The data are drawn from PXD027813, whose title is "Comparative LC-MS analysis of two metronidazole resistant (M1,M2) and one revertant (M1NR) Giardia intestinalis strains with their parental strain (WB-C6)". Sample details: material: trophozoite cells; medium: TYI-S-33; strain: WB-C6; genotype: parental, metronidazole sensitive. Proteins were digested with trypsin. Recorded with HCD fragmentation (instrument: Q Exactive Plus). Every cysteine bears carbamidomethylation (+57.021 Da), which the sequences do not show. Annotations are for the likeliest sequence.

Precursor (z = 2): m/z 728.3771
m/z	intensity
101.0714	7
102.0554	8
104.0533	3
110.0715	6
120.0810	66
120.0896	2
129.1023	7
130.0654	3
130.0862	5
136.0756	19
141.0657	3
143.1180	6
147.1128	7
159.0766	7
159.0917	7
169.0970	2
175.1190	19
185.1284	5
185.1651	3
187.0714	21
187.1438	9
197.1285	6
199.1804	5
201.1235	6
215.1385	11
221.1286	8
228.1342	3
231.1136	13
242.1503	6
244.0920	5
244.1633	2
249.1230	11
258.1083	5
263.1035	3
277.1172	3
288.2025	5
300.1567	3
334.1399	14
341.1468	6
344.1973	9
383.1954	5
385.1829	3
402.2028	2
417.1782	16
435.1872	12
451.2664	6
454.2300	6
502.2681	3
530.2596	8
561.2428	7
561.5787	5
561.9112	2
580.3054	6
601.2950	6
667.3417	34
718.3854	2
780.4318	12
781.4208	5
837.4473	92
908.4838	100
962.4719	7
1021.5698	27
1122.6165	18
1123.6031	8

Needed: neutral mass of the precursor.
Applying (m/z − 1.00728) × 2 yields 1454.740 Da.

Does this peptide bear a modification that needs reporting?
No, none.

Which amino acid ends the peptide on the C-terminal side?
R, arginine.

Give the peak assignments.
| m/z | ion |
|---|---|
| 102.0554 | immonium E |
| 120.0810 | immonium F |
| 136.0756 | immonium Y |
| 159.0766 | a_2 |
| 175.1190 | y_1 |
| 185.1284 | internal-LA |
| 187.0714 | b_2 |
| 187.1438 | internal-TL-CO |
| 197.1285 | internal-TL-H2O |
| 201.1235 | internal-IS |
| 215.1385 | internal-TL |
| 221.1286 | internal-FT-CO |
| 231.1136 | internal-FT-H2O |
| 242.1503 | internal-LAG |
| 249.1230 | internal-FT |
| 277.1172 | internal-EF |
| 288.2025 | y_2 |
| 334.1399 | b_3 |
| 417.1782 | b_4-H2O |
| 435.1872 | b_4 |
| 451.2664 | y_3 |
| 530.2596 | b_5-H2O |
| 580.3054 | y_4 |
| 601.2950 | b_6-H2O |
| 667.3417 | y_5 |
| 780.4318 | y_6 |
| 837.4473 | y_7 |
| 908.4838 | y_8 |
| 1021.5698 | y_9 |
| 1122.6165 | y_10 |

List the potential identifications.
GEFTLAGISEYIR
Reliability: 99%
Runners-up: none

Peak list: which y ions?
y1, y2, y3, y4, y5, y6, y7, y8, y9 and y10.

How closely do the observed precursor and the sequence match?
The calculated m/z is 728.3775, so the error is -0.6 ppm.